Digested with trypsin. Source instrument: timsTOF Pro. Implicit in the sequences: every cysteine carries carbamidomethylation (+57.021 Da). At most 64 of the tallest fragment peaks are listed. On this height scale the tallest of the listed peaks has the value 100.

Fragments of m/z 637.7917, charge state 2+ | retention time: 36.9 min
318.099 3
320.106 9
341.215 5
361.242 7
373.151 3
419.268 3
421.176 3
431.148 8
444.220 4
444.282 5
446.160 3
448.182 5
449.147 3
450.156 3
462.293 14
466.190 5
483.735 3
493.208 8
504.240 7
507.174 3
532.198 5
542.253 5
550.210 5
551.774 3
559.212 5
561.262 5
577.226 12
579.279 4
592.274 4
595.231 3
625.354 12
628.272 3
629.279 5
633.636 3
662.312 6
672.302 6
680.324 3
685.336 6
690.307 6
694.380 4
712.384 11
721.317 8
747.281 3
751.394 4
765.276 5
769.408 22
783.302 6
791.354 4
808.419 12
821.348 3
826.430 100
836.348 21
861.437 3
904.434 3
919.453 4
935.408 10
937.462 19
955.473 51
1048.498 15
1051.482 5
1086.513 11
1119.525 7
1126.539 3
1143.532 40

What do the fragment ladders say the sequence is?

The precursor has m/z 637.7917 and charge 2+, which gives a neutral mass of 1273.569 Da.

y series, read from the C-terminus, beginning at water plus a proton (19.018):
y(n) 361.242: +342.224 = a gap, not read here
y(n) 462.293: +101.051 = T
y(n) 625.354: +163.061 = Y
y(n) 712.384: +87.030 = S
y(n) 769.408: +57.024 = G
y(n) 826.430: +57.022 = G
y(n) 955.473: +129.043 = E
y(n) 1086.513: +131.040 = M
y(n) 1143.532: +57.019 = G
From the last y ion to the whole peptide (MH+): 131.04 = M

The b series goes from the N-terminus, and its starting value is a proton (1.007):
b(n) 320.106: +319.099 = a gap, not read here
b(n) 449.147: +129.041 = E

What the steps support is MGMEGGSYT[342.224]; they leave the rest open.

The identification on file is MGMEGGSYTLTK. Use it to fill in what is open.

Gap 342.224 -> LTK (342.227)
Calculated mass 1273.568 Da; observed 1273.569 Da.

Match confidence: very strong, 99%
Marked peaks:
320.106 → b3
361.242 → y3
444.282 → y4-H2O
449.147 → b4
462.293 → y4
625.354 → y5
629.279 → parent-NH3²⁺
694.380 → y6-H2O
712.384 → y6
751.394 → y7-H2O
769.408 → y7
808.419 → y8-H2O
826.430 → y8
937.462 → y9-H2O
955.473 → y9
1086.513 → y10
1143.532 → y11